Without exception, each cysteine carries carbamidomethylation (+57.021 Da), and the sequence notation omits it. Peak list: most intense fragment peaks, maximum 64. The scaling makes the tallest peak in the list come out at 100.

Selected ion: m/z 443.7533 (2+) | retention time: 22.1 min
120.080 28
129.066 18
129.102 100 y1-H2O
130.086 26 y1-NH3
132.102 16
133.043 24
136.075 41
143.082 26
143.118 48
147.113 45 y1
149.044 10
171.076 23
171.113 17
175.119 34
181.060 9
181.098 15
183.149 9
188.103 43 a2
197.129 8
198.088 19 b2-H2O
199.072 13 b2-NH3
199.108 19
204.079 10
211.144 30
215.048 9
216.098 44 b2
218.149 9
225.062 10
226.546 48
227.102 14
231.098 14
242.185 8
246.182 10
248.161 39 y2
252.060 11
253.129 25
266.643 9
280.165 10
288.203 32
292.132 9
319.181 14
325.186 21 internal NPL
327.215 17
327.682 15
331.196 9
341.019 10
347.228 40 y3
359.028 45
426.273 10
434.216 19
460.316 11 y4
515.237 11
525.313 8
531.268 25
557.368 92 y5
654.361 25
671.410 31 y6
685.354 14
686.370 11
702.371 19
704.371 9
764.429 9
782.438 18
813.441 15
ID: NTNPLVTK (99%)
Modified residues: none | Molecular formula: C38H67N11O13 | Theoretical neutral mass: 885.4920 Da | Error: +0.1 ppm | Matched intensity: 37% | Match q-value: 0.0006 | From protein: Branched-chain amino acid ABC transporter substrate-binding protein (CBS1_07660, A0ABX5QSW6) | Protein's organism: Fervidobacterium changbaicum | Neutral mass: 885.492 Da | Peptide ends: one end was not made by the enzyme

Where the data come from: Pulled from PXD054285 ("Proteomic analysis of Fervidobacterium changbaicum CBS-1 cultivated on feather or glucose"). Biological source: Fervidobacterium changbaicum. Peptides were generated by digestion with trypsin. The peptides were measured on Orbitrap Exploris 480.